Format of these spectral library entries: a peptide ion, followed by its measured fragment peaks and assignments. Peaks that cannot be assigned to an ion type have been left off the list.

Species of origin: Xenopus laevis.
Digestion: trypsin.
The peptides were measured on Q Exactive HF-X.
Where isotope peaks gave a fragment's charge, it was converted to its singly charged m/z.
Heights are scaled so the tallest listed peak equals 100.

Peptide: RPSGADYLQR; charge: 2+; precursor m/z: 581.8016
101.07 2 = imm. Q
112.09 2 = imm. R-NH3
136.08 3 = imm. Y
157.11 4 = y1-H2O
175.12 8 = y1
286.15 2 = y2-NH3
567.25 2 = b6-NH3
572.80 5 = precursor-H2O++
579.32 11 = y4
584.28 10 = b6
747.34 4 = b7
860.42 4 = b8
909.44 2 = y8
988.48 3 = b9
1006.49 8 = y9
1162.59 100 = precursor
Certainty: 99%

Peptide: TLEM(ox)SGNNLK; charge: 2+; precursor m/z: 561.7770
102.06 9 = imm. E
129.10 36 = y1-H2O
130.09 19 = y1-NH3
147.11 24 = y1
187.14 100 = a2
197.13 3 = b2-H2O
215.14 29 = b2
374.24 7 = y3
545.31 4 = y5
632.34 36 = y6
715.37 9 = y7-CH4SO
779.37 9 = y7
844.42 30 = y8-CH4SO
908.41 25 = y8
Certainty: 99%